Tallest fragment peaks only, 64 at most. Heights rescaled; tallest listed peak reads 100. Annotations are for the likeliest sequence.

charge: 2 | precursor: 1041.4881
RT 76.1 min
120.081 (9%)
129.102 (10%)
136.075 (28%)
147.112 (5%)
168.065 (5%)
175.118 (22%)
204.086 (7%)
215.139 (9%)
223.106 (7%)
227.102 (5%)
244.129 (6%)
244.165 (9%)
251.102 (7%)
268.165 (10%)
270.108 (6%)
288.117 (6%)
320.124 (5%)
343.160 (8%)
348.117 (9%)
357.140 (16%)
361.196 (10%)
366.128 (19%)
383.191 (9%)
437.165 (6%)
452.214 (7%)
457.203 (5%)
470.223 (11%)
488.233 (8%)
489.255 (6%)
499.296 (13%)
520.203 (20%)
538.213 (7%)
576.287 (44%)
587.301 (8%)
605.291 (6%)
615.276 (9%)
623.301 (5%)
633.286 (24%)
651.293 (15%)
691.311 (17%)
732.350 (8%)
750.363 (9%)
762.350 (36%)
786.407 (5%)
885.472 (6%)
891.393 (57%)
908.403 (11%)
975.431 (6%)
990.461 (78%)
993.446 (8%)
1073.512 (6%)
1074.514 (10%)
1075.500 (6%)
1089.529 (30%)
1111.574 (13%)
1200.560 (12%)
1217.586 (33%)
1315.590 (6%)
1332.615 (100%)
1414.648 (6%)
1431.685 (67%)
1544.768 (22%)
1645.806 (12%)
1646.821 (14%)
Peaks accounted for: 175.118: y1 +R, 361.196: y2 +W, 489.255: y3 +Q, 576.287: y4 +S, 691.311: y5 +D, 762.350: y6 +A, 891.393: y7 +E, 990.461: y8 +V, 1089.529: y9 +V, 1217.586: y10 +Q, 1332.615: y11 +D, 1431.685: y12 +V, 1544.768: y13 +L, 1645.806: y14 +T, 251.102: b2 +YS, 366.128: b3 +D, 437.165: b4 +A, 538.213: b5 +T, 651.293: b6 +L, 750.363: b7 +V, 993.446: b9 +DQ, 1200.560: y10-NH3, 1315.590: y11-NH3, 1414.648: y12-NH3, 348.117: b3-H2O, 520.203: b5-H2O, 633.286: b6-H2O, 732.350: b7-H2O, 975.431: b9-H2O, 1074.514: b10-H2O, 1075.500: b10-NH3, 223.106: a2, 623.301: a6, 215.139: internal TL, 270.108: internal DAT-H2O, 288.117: internal DAT, 343.160: internal VDQ, 136.075: Imm-Y, 1646.821: y14 M+1
Interpretation: YSDATLVDQVVEADSQWR
ID confidence: 0.99
Runners-up: none close
Chemical formula: C90H136N24O33; Mass error: -4.1 ppm; Matched intensity: 79%; Cleavages seen: 16 of 17; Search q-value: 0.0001; Source protein: serine--tRNA ligase (LOC116300296, A0A6P8IA72); Neutral mass: 2080.962 Da

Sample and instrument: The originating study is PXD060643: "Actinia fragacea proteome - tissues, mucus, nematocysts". Sample: Actinia fragacea. Recorded for this sample: material: nematocysts; extract: SDT buffer protein extract, trypsin digest. Digestion enzyme: trypsin. Acquisition instrument: Q Exactive HF.